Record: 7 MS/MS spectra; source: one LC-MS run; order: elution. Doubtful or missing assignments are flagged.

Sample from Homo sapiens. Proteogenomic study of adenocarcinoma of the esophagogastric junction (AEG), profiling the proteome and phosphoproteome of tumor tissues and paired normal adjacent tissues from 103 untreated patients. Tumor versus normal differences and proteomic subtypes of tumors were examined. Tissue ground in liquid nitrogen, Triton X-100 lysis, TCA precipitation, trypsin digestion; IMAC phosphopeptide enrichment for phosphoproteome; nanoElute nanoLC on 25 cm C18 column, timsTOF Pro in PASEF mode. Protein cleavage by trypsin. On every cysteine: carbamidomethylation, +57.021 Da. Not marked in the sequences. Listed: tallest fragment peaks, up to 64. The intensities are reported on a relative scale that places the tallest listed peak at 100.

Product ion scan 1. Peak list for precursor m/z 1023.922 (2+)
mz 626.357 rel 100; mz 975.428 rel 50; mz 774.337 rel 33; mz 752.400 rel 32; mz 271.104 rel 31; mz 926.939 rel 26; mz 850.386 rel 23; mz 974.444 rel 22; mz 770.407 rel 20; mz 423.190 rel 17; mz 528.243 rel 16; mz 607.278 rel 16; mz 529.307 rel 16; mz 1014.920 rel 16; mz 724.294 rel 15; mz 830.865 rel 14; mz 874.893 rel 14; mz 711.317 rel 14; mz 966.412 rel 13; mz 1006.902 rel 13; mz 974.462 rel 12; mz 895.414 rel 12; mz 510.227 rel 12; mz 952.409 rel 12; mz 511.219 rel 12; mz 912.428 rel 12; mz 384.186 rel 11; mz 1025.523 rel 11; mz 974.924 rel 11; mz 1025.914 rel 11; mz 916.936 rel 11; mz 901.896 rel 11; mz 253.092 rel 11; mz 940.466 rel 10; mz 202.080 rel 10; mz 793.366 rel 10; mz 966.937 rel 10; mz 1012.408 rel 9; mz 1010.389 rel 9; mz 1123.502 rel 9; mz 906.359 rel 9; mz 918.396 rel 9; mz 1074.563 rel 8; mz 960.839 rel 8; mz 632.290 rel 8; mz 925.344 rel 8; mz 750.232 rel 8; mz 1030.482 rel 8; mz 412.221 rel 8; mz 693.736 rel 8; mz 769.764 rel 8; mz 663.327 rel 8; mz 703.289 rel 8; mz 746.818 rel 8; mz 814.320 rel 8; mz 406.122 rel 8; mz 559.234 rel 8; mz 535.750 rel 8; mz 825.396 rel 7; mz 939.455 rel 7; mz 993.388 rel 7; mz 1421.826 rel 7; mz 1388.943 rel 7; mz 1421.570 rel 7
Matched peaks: y(5) = 529.31, y(6) = 626.36, y(7) = 793.37, y(8) = 850.39, y(10) = 1123.50, y(13)^2+ = 711.32, b(2) = 202.08, y(8)-H3PO4 = 752.40, y(9)-H3PO4 = 912.43, y(9)-NH3 = 993.39, y(10)-H3PO4 = 1025.52, y(15)-H3PO4^2+ = 774.34, y(15)-H2O^2+ = 814.32, y(16)-H3PO4^2+ = 830.87, b(3)-H2O = 271.10, b(4)-H2O = 384.19, b(6)-H3PO4 = 528.24, b(10)-H3PO4 = 939.46, prec-H3PO4^2+ = 974.92, prec-H2O^2+ = 1014.92, PSNL internal = 412.22
Candidates, best first:
  NSSLGS(+79.97)PSNLCGS(+79.97)PPGSIR (very likely)
  NSS(+79.97)LGSPSNLCGS(+79.97)PPGSIR (long shot)
These differ only in where the modification sits.
Bonds covered: 7 of 18

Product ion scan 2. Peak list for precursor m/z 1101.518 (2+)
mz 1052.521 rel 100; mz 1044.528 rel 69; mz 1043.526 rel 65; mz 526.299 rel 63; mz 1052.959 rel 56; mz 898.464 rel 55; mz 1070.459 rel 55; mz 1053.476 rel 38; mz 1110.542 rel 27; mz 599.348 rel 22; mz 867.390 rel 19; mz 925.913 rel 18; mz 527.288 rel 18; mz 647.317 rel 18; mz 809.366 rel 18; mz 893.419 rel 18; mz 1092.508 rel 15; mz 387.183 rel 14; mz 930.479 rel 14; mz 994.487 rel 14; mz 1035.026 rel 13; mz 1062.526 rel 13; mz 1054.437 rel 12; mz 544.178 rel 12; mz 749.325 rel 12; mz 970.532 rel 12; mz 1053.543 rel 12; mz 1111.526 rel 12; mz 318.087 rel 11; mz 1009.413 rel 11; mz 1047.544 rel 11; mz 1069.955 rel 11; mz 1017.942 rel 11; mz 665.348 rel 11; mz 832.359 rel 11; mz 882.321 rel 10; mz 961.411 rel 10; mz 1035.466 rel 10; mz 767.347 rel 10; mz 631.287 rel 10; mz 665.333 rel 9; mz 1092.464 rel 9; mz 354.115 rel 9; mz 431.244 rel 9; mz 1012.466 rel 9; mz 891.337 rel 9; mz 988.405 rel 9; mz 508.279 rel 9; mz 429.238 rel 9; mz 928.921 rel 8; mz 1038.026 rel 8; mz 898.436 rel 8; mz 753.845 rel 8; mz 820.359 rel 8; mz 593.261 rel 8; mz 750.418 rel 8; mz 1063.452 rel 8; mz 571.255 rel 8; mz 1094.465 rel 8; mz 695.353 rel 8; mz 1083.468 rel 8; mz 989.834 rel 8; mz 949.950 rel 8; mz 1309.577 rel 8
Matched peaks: y(4) = 429.24, y(5) = 526.30, y(8) = 893.42, b(4) = 387.18, b(8) = 867.39, b(10) = 1083.47, y(17)-H2O^2+ = 949.95, y(19)-H2O^2+ = 1035.03, b(7)-NH3 = 749.33, prec-H3PO4^2+ = 1052.52, prec-H2O^2+ = 1092.51
Candidates, best first:
  DLGTQNHTSELILSS(+79.97)PPGQK (likely)
  DLGTQNHTSELILS(+79.97)SPPGQK (long shot)
These differ only in where the modification sits.

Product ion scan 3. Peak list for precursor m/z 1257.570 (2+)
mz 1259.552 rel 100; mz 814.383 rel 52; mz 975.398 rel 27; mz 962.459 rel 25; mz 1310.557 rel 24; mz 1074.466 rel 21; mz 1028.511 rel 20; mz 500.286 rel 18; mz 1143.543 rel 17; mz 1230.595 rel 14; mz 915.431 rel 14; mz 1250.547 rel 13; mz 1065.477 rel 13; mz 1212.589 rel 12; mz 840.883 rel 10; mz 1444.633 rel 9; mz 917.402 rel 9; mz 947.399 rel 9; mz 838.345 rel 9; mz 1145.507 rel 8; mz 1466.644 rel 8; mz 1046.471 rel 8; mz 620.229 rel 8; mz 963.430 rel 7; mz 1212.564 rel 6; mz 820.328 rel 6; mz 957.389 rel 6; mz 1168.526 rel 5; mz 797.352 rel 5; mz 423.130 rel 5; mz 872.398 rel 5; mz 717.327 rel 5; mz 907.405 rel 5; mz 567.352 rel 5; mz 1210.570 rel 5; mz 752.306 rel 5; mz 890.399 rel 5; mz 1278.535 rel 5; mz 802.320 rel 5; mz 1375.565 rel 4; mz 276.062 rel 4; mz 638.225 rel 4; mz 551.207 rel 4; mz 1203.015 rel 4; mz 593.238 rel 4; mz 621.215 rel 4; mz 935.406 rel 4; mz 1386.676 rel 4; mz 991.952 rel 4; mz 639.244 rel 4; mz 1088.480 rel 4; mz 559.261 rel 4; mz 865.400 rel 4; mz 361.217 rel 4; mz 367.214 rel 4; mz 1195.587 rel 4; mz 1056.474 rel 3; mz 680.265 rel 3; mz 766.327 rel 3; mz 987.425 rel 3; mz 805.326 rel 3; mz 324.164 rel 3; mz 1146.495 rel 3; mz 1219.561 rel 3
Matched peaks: y(11) = 1310.56, y(13) = 1466.64, b(5) = 551.21, b(9) = 935.41, y(11)-H3PO4 = 1212.59, b(6)-H2O = 620.23, b(6)-NH3 = 621.22, b(9)-H2O = 917.40, b(11)-NH3 = 1088.48, a(9) = 907.41
Candidates, best first:
  SFNSDSPSIIGVPSETQTS(+79.97)PVER (likely)
  SFNSDSPSIIGVPSETQT(+79.97)SPVER (long shot)
These differ only in where the modification sits.

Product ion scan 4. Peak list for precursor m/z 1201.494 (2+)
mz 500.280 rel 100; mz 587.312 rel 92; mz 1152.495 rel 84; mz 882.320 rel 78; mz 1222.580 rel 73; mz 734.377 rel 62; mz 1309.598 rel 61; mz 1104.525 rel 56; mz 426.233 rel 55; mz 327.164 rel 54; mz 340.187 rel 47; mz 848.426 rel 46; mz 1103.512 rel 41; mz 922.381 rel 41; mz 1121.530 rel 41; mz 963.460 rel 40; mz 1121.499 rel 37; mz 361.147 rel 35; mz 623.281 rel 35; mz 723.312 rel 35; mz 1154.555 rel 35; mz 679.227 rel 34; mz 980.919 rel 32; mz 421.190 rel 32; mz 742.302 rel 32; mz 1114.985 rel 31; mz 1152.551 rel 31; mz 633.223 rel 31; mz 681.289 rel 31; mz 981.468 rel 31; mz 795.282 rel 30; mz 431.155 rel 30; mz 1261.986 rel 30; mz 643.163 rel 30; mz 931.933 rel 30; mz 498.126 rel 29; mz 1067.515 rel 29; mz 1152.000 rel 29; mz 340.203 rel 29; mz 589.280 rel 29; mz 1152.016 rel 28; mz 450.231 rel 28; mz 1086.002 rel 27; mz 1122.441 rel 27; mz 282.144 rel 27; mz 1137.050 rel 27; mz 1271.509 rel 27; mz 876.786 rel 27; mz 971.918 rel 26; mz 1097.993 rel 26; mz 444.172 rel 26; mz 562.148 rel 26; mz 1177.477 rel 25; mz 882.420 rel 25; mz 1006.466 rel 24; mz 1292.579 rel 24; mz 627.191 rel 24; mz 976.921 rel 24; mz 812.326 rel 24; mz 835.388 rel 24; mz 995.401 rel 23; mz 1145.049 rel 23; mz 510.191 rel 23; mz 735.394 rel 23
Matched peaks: y(4) = 500.28, y(5) = 587.31, y(6) = 734.38, y(7) = 848.43, y(8) = 963.46, y(10) = 1121.53, y(11) = 1222.58, y(12) = 1309.60, y(10)-H2O = 1103.51, y(12)-NH3 = 1292.58, y(18)-NH3^2+ = 980.92, b(4)-H3PO4 = 327.16, b(5)-H3PO4 = 426.23, b(8)-H3PO4 = 795.28, b(9)-H3PO4 = 882.32, b(10)-H3PO4 = 995.40, prec-H3PO4^2+ = 1152.50, y(10)-H2O isotope = 1104.53
Candidates, best first:
  S(+79.97)ASVVS(+79.97)SDSISTSADNFSPDLR (long shot)
  S(+79.97)ASVVSS(+79.97)DSISTSADNFSPDLR (long shot)
  SAS(+79.97)VVSS(+79.97)DSISTSADNFSPDLR (long shot)
  SAS(+79.97)VVS(+79.97)SDSISTSADNFSPDLR (long shot)
These differ only in where the modification sits.

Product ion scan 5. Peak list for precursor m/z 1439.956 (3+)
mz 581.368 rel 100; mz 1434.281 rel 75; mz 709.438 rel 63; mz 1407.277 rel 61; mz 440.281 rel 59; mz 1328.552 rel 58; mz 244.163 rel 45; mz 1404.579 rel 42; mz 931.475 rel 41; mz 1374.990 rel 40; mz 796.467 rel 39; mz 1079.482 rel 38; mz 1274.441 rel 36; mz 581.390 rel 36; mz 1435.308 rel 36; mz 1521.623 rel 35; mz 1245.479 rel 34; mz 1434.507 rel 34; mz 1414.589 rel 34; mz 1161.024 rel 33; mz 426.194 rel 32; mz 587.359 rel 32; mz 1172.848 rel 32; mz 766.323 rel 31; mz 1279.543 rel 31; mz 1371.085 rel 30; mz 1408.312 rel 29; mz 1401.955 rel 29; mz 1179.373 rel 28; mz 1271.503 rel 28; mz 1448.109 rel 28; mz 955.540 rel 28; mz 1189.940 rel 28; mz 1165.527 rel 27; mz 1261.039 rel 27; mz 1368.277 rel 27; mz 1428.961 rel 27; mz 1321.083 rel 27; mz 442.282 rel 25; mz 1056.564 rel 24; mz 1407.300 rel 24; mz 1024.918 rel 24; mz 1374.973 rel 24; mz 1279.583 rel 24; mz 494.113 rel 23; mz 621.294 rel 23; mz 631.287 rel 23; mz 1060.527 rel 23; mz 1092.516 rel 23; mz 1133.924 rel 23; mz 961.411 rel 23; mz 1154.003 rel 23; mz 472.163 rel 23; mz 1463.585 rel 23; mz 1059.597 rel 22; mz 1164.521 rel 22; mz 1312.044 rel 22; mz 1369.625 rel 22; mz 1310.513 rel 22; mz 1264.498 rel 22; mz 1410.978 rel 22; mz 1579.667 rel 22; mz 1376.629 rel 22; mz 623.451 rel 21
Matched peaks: y(2) = 244.16, y(4) = 440.28, y(5) = 587.36, y(8) = 931.48, y(9) = 1060.53, y(26)^2+ = 1448.11, b(5) = 581.37, b(6) = 709.44, b(7) = 796.47, b(18)^2+ = 1024.92, b(23)^2+ = 1271.50, b(28)^2+ = 1521.62, prec-H3PO4^3+ = 1407.30, prec-NH3^3+ = 1434.28
Candidates, best first:
  RLPTIQSSATS(+79.97)NSS(+79.97)EEAESEGGYITANTDTEEQSFPVPK (long shot)
  RLPTIQSSATS(+79.97)NS(+79.97)SEEAESEGGYITANTDTEEQSFPVPK (long shot)
  RLPTIQSSATSNS(+79.97)S(+79.97)EEAESEGGYITANTDTEEQSFPVPK (long shot)
  RLPTIQSS(+79.97)ATS(+79.97)NSSEEAESEGGYITANTDTEEQSFPVPK (long shot)
These differ only in where the modification sits.

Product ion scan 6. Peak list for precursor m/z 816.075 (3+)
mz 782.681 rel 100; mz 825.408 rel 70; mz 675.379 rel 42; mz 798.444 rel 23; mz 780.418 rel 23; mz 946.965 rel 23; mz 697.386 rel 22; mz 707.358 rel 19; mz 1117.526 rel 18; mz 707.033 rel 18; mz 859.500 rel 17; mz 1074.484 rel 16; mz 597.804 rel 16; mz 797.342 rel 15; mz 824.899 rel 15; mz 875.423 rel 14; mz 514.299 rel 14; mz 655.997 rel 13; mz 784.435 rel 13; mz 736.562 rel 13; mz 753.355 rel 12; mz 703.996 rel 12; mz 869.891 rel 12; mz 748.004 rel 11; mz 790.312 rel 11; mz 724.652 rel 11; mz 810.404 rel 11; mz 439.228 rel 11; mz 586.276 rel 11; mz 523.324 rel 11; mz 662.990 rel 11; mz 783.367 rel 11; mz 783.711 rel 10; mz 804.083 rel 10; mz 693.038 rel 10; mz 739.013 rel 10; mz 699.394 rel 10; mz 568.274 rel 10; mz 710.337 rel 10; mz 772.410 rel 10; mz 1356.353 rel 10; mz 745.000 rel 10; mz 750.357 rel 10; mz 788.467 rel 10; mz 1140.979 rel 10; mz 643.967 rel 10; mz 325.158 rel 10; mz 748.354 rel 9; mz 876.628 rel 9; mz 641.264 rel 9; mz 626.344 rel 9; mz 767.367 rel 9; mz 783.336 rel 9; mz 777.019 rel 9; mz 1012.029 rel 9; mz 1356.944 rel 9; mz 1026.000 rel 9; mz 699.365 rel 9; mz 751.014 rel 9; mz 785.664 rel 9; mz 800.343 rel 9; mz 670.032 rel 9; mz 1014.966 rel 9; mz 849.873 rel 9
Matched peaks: y(6) = 675.38, y(7) = 788.47, y(8) = 859.50, y(10)^2+ = 514.30, y(11)^2+ = 597.80, y(15)^2+ = 824.90, y(16)^2+ = 875.42, y(22)^2+ = 1117.53, b(7) = 626.34, b(8) = 697.39, b(9) = 798.44, y(14)-H2O^2+ = 767.37, b(9)-H2O = 780.42, prec-NH3^3+ = 810.40
Candidates, best first:
  VLPSSAAATPQQTS(+79.97)PAALPVFNAK (likely)
  VLPSSAAATPQQT(+79.97)SPAALPVFNAK (long shot)
These differ only in where the modification sits.

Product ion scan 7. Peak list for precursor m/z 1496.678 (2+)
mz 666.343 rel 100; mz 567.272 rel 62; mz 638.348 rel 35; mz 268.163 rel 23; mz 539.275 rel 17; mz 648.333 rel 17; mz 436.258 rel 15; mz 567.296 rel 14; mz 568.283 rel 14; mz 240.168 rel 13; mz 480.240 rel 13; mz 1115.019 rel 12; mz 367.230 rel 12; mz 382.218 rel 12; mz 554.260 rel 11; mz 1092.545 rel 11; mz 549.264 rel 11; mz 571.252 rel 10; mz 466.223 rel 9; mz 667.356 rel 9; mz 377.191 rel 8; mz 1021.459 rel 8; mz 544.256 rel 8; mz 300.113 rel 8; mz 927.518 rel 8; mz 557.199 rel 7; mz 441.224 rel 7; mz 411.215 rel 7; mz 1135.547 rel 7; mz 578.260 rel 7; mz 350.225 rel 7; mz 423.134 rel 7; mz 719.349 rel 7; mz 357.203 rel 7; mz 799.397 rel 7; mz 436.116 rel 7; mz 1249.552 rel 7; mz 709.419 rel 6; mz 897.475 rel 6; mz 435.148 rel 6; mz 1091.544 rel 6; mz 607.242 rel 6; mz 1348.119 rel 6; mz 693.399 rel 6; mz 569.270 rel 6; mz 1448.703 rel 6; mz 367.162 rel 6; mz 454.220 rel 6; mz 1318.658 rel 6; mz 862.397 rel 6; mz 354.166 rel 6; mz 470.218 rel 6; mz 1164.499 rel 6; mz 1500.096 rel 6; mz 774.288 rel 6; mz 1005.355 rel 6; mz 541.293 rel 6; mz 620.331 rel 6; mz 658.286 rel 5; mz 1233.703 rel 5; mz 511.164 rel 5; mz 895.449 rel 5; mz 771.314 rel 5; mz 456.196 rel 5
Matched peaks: y(4) = 466.22, y(8) = 1005.36, b(6) = 567.27, b(7) = 666.34, b(11) = 1091.54, y(21)-H3PO4^2+ = 1115.02, b(6)-H2O = 549.26, b(7)-H2O = 648.33, a(7) = 638.35, PGI internal = 268.16, PDPG internal = 367.16, PGIV internal = 367.23, PDPGI internal = 480.24
Candidates, best first:
  SPDPGIVPQEAPVGNSLSELS(+79.97)EENFDGK (toss-up)